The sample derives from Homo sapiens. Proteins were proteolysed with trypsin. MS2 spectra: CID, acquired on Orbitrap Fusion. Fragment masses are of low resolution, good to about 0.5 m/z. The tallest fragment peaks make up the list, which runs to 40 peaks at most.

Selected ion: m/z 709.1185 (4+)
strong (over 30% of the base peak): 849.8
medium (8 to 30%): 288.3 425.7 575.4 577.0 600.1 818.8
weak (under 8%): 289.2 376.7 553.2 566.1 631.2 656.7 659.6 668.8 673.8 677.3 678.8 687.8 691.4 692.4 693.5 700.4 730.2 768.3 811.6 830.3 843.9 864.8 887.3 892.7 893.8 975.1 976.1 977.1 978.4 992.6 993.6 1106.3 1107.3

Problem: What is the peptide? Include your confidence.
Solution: (tmt)-GYRQDAYDGK(tmt)DYIALNEDLR - secure, 99%

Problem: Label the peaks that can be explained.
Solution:
y2 288.3
b5++ 425.7
b11+++ 577.0
b8++ 600.1
y12++ 818.8
b18+++ or b5 849.8
b11++ 864.8

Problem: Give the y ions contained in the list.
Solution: y2 and y12.

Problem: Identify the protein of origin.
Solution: HLA class I histocompatibility antigen, A alpha chain (HLA-A, P04439), residues 136 to 155.

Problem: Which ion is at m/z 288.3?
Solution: That's y2 at m/z 288.3, in other words the last 2 residues (LR), charge 1+.

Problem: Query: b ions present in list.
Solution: b5, b8 and b11.